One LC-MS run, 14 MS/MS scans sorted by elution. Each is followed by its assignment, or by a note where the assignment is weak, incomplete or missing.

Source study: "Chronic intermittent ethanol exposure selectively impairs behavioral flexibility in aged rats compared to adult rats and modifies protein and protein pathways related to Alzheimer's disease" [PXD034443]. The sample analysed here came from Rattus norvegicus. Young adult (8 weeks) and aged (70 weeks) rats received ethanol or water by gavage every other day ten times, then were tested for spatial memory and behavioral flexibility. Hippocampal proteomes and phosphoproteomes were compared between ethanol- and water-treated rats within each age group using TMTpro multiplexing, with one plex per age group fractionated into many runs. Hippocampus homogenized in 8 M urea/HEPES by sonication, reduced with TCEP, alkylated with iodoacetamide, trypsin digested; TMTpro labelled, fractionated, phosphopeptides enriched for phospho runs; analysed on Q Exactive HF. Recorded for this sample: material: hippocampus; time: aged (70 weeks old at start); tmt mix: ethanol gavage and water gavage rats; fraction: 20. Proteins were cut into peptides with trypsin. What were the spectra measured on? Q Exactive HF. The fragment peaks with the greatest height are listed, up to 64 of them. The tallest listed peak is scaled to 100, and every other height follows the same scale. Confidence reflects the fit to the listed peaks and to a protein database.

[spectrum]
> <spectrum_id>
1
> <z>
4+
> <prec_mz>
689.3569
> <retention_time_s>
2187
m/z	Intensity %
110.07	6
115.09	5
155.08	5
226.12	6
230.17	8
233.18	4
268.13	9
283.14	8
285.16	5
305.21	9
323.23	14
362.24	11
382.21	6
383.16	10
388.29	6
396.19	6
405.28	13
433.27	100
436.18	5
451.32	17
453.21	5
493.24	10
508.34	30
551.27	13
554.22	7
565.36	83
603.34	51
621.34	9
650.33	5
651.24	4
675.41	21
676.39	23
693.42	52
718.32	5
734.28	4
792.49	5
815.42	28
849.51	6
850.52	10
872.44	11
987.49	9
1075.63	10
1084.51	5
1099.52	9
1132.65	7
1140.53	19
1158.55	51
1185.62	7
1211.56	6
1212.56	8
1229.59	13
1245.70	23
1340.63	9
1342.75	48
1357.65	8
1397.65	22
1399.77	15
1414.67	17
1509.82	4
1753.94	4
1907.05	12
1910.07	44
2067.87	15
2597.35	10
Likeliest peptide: [+304.2071]-GAP[+15.9949]GPDGNNGAQGPP[+15.9949]GPQGVQGGK[+304.2071] 35%; or another sequence or form 65%
Ions assigned: 155.08: int(GP), 226.12: int(PQ), 268.13: int(P[+15.9949]GP), 283.14: int(QGP), 285.16: int(QGV), 305.21: intact tag, 362.24: b(1), 382.21: int(PQGV), 383.16: int(P[+15.9949]GPD), 396.19: int(QGPP[+15.9949]), 405.28: a(2), 433.27: b(2), 451.32: y(1), 453.21: int(P[+15.9949]GPQG), 493.24: int(PP[+15.9949]GPQ), 508.34: y(2), 554.22: int(P[+15.9949]GPDGN), 565.36: y(3), 603.34: b(4), 675.41: y(4)-H2O, 676.39: y(4)-NH3, 693.42: y(4), 792.49: y(5), 815.42: b(6), 849.51: y(6), 872.44: b(7), 1140.53: b(10)-NH3, 1211.56: b(11)-NH3, 1212.56: b(11)-NH3 iso1

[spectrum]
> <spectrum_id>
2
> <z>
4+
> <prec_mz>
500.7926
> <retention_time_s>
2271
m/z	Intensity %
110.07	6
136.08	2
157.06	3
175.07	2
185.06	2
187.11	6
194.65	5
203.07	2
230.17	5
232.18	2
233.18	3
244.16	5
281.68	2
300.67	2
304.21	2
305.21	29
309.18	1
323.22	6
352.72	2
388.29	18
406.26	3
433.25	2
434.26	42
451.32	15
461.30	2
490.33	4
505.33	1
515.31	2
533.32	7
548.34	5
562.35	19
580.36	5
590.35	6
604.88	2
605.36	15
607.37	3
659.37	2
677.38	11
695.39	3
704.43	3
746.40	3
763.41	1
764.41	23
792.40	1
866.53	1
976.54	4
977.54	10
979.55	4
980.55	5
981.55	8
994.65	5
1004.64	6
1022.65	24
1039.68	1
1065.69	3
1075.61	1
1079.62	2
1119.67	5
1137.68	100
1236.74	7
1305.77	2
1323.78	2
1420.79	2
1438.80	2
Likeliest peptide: [+304.2071]-EVGK[+304.2071]DVSDE[-18.0106]K[+304.2071] 60%; or [+304.2071]-EVGK[+304.2071]DVSD[-18.0106]EK[+304.2071] 25%; or [+304.2071]-EVGK[+304.2071]DVS[-18.0106]DEK[+304.2071] 5%
Ions assigned, taking the likeliest candidate: 175.07: int(SD-CO), 185.06: int(SD-H2O), 187.11: int(VS), 203.07: int(SD), 281.68: y(2)++, 305.21: intact tag, 406.26: a(1), 434.26: b(1), 451.32: y(1), 490.33: int(GK[+304.2071]), 505.33: a(2), 515.31: b(2)-H2O, 533.32: b(2), 548.34: int(K[+304.2071]D), 562.35: y(2), 590.35: b(3), 605.36: int(GK[+304.2071]D), 659.37: y(3)-H2O, 677.38: y(3), 704.43: int(VGK[+304.2071]D), 746.40: y(4)-H2O, 764.41: y(4), 994.65: a(4), 1004.64: b(4)-H2O, 1022.65: b(4), 1119.67: b(5)-H2O, 1137.68: b(5), 1236.74: b(6), 1305.77: b(7)-H2O, 1323.78: b(7), 1420.79: b(8)-H2O, 1438.80: b(8)

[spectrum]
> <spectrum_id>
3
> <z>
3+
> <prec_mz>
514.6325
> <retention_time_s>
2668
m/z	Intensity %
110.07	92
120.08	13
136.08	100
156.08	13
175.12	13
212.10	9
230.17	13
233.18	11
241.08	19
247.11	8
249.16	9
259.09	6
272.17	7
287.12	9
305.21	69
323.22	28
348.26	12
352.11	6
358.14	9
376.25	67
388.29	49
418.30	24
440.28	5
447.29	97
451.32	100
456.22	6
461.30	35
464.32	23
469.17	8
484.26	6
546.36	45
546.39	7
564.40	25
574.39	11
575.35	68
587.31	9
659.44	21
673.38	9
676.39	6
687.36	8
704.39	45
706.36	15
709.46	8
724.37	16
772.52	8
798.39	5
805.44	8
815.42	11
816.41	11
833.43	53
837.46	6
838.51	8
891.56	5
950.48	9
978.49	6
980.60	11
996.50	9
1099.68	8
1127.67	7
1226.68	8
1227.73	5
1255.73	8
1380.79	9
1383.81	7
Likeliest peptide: no confident match

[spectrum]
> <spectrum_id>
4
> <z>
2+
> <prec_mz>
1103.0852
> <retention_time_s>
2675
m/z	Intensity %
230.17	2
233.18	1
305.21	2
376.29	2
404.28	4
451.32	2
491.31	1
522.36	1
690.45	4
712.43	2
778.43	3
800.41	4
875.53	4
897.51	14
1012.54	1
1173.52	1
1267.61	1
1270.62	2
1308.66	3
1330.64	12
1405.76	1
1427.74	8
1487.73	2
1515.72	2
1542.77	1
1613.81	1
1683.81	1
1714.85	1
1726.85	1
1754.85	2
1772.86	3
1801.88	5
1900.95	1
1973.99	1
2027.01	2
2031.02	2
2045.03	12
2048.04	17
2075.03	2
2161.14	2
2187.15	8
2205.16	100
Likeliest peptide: [+304.2071]-VSTADSTQVDGGAPAAK[+304.2071] and a sodium ion in place of a proton (+21.982 Da), position not fixed by the fragments 90%
Organism: Rattus norvegicus
Ions assigned: 305.21: intact tag, 376.29: a(1), 404.28: b(1), 451.32: y(1), 491.31: b(2), 522.36: y(2), 690.45: y(4), 778.43: b(5), 875.53: y(7), 1012.54: y(8), 1330.64: b(10), 1427.74: y(12), 1487.73: a(13), 1515.72: b(13), 1542.77: y(13), 1613.81: y(14), 1683.81: b(15), 1714.85: y(15), 1726.85: a(16), 1754.85: b(16), 1801.88: y(16), 2205.16: prec

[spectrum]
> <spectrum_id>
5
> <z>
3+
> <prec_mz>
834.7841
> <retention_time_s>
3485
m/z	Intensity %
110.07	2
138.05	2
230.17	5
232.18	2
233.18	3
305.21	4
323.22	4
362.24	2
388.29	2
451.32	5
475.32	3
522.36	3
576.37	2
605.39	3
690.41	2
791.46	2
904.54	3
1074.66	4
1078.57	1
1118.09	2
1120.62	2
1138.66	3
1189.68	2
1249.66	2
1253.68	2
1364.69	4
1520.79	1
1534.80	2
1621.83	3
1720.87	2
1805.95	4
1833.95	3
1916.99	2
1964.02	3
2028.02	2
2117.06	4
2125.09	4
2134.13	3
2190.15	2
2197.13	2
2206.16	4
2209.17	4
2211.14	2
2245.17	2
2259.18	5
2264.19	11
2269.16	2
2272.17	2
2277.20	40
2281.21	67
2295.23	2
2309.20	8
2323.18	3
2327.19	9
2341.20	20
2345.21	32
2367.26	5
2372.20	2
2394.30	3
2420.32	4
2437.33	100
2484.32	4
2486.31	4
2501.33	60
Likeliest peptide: [+304.2071]-GITNTLSEEDREALM[+15.9949]AK[+304.2071] 90%
Formula: C93[13C]14H182N24[15N]4O37S
Precursor error: +0.5 ppm
Ions assigned: 305.21: intact tag, 362.24: b(1), 451.32: y(1), 475.32: b(2), 522.36: y(2), 576.37: b(3), 605.39: y(3)-CH4SO, 690.41: b(4), 791.46: b(5), 904.54: b(6), 1074.66: y(7)-CH4SO, 1120.62: b(8), 1138.66: y(7), 1189.68: y(8)-CH4SO, 1249.66: b(9), 1253.68: y(8), 1364.69: b(10), 1520.79: b(11), 1534.80: y(11)-CH4SO, 1720.87: b(13), 1805.95: a(14), 1833.95: b(14), 1916.99: b(15)-CH4SO, 1964.02: y(15)-CH4SO, 2028.02: y(15)

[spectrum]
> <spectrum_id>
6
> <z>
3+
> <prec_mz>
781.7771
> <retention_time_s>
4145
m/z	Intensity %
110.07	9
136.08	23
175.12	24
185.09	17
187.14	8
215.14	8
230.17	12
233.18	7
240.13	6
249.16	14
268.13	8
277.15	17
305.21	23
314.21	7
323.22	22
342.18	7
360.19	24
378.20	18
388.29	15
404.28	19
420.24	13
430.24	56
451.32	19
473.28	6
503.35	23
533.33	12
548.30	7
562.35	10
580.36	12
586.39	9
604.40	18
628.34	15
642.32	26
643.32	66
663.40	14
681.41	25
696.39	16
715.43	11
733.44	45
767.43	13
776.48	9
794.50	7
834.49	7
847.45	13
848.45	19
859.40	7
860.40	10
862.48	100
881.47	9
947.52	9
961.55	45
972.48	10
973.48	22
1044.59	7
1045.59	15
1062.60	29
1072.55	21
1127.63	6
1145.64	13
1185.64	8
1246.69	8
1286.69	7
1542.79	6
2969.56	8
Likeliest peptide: [+304.2071]-VVTEEVTT[-18.0106]TTTTITEK[+304.2071] 75%; or another sequence or form 25%
Ions assigned: 305.21: intact tag, 404.28: b(1), 451.32: y(1), 503.35: b(2), 562.35: y(2)-H2O, 580.36: y(2), 586.39: b(3)-H2O, 604.40: b(3), 663.40: y(3)-H2O, 681.41: y(3), 715.43: b(4)-H2O, 733.44: b(4), 776.48: y(4)-H2O, 794.50: y(4), 834.49: a(5), 862.48: b(5), 961.55: b(6), 1044.59: b(7)-H2O, 1062.60: b(7), 1127.63: b(8)-H2O, 1145.64: b(8), 1246.69: b(9)

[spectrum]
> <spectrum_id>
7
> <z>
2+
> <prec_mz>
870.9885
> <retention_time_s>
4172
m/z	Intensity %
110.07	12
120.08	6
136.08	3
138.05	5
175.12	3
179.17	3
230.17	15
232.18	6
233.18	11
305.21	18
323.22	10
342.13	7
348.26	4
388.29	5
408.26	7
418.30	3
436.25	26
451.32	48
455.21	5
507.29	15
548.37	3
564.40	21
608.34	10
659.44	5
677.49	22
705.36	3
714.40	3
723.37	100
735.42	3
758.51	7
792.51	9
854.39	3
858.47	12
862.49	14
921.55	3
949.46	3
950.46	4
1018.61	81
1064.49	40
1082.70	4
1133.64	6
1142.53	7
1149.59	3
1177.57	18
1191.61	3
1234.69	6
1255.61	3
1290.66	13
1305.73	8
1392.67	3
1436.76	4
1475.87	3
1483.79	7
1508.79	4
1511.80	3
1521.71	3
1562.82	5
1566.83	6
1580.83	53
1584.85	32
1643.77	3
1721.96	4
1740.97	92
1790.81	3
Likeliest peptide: [+304.2071]-MATDPEN[+0.9840]IIK[+304.2071] 99%
Formula: C64[13C]14H131N13[15N]4O24S
Precursor error: -0.0 ppm
Organism: Rattus norvegicus
Ions assigned: 305.21: intact tag, 342.13: int(DPE), 408.26: a(1), 436.25: b(1), 451.32: y(1), 455.21: int(PEN[+0.9840]I), 507.29: b(2), 564.40: y(2), 608.34: b(3), 677.49: y(3), 705.36: b(4)-H2O, 723.37: b(4), 792.51: y(4), 921.55: y(5), 949.46: b(6), 1018.61: y(6), 1064.49: b(7), 1133.64: y(7), 1177.57: b(8), 1234.69: y(8), 1290.66: b(9), 1305.73: y(9), 1740.97: prec

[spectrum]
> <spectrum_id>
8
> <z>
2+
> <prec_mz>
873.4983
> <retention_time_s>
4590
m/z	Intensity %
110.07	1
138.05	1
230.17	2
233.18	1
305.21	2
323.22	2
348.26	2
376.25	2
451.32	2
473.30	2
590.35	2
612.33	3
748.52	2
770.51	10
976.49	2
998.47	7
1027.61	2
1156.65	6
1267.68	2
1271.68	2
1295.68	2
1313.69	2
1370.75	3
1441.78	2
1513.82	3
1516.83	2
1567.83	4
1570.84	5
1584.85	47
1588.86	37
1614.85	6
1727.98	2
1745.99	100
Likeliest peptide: [+304.2071]-AVDEAADALLK[+304.2071] with a sodium ion in place of a proton (+21.982 Da) (unlocalised) 40%; or another sequence or form 60%
Ions assigned: 305.21: intact tag, 348.26: a(1), 376.25: b(1), 451.32: y(1), 590.35: b(3), 748.52: y(4), 998.47: b(7), 1027.61: y(7), 1156.65: y(8), 1267.68: a(10), 1271.68: y(9), 1295.68: b(10), 1370.75: y(10), 1745.99: prec

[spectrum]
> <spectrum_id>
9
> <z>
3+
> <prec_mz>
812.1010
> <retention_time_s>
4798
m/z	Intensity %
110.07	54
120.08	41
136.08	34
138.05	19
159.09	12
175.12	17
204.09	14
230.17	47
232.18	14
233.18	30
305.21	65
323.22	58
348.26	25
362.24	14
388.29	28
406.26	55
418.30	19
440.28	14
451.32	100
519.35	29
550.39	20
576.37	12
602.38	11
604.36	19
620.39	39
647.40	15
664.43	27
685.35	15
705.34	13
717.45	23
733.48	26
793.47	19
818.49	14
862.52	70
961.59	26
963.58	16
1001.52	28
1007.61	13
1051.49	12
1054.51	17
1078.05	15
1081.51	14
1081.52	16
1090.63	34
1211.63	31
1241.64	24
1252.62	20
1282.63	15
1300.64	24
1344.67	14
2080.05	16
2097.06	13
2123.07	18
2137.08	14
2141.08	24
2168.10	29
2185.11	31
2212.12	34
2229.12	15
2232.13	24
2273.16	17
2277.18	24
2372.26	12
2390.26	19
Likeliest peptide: [+304.2071]-TITLEVEPSDTIENVK[+304.2071] with a calcium ion in place of two protons (+37.947 Da) (unlocalised) 90%
Ions assigned: 305.21: intact tag, 406.26: b(1), 451.32: y(1), 519.35: b(2), 550.39: y(2), 602.38: b(3)-H2O, 620.39: b(3), 647.40: y(3)-NH3, 664.43: y(3), 733.48: b(4), 793.47: y(4), 862.52: b(5), 961.59: b(6), 1007.61: y(6), 1090.63: b(7), 1344.67: y(9)

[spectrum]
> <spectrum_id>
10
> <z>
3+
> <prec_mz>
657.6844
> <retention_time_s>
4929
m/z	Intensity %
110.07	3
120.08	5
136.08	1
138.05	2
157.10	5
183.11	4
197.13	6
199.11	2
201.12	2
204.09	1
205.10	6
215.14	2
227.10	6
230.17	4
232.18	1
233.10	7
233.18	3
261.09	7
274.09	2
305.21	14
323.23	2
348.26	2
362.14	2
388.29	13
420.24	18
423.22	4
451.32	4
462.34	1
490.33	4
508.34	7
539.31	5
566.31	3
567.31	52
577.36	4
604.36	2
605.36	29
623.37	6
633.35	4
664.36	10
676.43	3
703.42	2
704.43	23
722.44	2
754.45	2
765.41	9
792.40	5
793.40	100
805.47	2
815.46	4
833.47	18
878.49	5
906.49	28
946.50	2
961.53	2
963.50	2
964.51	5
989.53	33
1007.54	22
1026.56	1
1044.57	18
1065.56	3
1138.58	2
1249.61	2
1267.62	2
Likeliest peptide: [+304.2071]-DFPELTMEVD[-18.0106]GK[+304.2071] 70%; or [+304.2071]-DFPELTME[-18.0106]VDGK[+304.2071] 15%; or another sequence or form 15%
Organism: Rattus norvegicus
Ions assigned, taking the likeliest candidate: 120.08: imm. F, 197.13: int(LT-H2O), 199.11: int(PE-CO), 205.10: int(TM-CO), 215.14: int(LT), 227.10: int(PE), 233.10: int(TM), 261.09: int(ME), 305.21: intact tag, 362.14: int(TME), 420.24: b(1), 451.32: y(1), 490.33: y(2)-H2O, 508.34: y(2), 539.31: a(2), 567.31: b(2), 605.36: y(3), 664.36: b(3), 704.43: y(4), 765.41: a(4), 793.40: b(4), 815.46: y(5)-H2O, 833.47: y(5), 878.49: a(5), 906.49: b(5), 946.50: y(6)-H2O, 964.51: y(6), 989.53: b(6)-H2O, 1007.54: b(6), 1065.56: y(7), 1138.58: b(7), 1249.61: b(8)-H2O, 1267.62: b(8)

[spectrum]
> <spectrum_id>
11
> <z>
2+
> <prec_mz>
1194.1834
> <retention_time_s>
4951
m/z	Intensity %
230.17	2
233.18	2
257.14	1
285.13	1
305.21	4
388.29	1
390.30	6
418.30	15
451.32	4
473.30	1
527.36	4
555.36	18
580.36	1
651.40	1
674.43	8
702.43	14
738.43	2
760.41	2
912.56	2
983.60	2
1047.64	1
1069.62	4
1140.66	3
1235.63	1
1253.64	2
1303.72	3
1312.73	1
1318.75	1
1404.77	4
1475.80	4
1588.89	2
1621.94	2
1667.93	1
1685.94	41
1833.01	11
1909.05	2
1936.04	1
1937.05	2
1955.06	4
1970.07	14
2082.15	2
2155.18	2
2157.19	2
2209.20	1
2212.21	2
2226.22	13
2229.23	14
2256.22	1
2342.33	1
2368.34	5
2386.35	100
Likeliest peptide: no confident match

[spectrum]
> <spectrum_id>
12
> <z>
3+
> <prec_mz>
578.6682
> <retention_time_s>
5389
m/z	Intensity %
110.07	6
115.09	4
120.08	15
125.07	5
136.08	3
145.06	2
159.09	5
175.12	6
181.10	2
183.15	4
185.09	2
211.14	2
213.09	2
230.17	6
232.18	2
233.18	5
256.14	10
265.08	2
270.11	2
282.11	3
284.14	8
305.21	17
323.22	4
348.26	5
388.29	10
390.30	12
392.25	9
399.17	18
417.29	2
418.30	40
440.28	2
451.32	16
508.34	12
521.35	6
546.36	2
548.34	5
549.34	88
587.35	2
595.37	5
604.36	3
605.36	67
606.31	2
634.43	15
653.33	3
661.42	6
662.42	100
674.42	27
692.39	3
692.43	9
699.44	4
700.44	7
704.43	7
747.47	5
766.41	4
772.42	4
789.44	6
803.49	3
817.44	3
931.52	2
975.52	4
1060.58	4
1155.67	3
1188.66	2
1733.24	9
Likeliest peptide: [+304.2071]-IMLPWD[-18.0106]PSGK[+304.2071] 60%; or [+304.2071]-IMLPWDPS[-18.0106]GK[+304.2071] 20%; or another sequence or form 20%
Ions assigned, taking the likeliest candidate: 145.06: int(SG), 159.09: imm. W, 183.15: int(LP-CO), 185.09: int(PS), 211.14: int(LP), 256.14: int(PW-CO), 282.11: int(D[-18.0106]PS), 284.14: int(PW), 305.21: intact tag, 390.30: a(1), 418.30: b(1), 451.32: y(1), 508.34: y(2), 521.35: a(2), 549.34: b(2), 595.37: y(3), 634.43: a(3), 662.42: b(3), 674.42: y(4)-H2O, 692.43: y(4), 772.42: y(5)-NH3, 789.44: y(5), 975.52: y(6)

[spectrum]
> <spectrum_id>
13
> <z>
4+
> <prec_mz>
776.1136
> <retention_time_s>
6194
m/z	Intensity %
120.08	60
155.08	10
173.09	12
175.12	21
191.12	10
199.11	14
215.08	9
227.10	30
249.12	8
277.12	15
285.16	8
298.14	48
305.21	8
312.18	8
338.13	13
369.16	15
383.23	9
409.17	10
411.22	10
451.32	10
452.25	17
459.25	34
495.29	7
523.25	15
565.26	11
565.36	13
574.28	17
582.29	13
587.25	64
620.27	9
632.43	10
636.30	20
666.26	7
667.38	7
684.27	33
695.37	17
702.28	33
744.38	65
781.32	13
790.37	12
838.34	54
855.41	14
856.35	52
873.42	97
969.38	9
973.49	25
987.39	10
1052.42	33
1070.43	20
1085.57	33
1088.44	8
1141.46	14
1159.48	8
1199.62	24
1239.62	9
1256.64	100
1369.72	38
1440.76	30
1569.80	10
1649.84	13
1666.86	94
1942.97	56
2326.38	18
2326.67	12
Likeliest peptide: [+304.2071]-MC[+47.9847]DPGMTAFEPEALGNLVEGLDFHR 90%
Formula: C127[13C]7H206N32[15N]2O44S3
Precursor error: -0.4 ppm
Organism: Rattus norvegicus
Ions assigned: 120.08: imm. F, 155.08: int(PG), 173.09: int(TA), 175.12: y(1), 199.11: int(EP-CO), 227.10: int(EP), 249.12: int(FE-CO), 277.12: int(FE), 285.16: int(LGN), 298.14: int(PEA), 305.21: intact tag, 312.18: y(2), 411.22: int(PEAL), 459.25: y(3), 574.28: y(4), 582.29: int(PEALGN), 587.25: b(2), 684.27: b(3)-H2O, 702.28: b(3), 744.38: y(6), 781.32: b(4)-H2O, 838.34: b(5)-H2O, 855.41: y(7)-H2O, 856.35: b(5), 873.42: y(7), 969.38: b(6)-H2O, 987.39: b(6), 1070.43: b(7)-H2O, 1085.57: y(9), 1088.44: b(7), 1141.46: b(8)-H2O, 1159.48: b(8), 1199.62: y(10), 1239.62: y(11)-NH3, 1256.64: y(11), 1369.72: y(12), 1440.76: y(13), 1569.80: y(14), 1649.84: y(15)-NH3, 1666.86: y(15), 1942.97: y(17)

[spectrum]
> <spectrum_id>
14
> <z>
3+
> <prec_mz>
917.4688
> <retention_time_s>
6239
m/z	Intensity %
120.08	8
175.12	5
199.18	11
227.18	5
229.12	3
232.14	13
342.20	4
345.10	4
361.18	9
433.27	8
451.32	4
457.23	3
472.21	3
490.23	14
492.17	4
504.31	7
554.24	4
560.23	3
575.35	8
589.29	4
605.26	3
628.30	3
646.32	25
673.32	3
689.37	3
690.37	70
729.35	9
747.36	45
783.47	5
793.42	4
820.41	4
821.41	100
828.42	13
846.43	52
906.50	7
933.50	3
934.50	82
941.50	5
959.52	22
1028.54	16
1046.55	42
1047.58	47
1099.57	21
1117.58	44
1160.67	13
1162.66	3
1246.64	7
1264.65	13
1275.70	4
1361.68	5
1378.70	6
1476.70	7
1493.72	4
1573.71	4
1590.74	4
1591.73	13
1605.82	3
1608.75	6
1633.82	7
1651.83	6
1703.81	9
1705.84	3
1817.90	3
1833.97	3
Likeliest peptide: not identified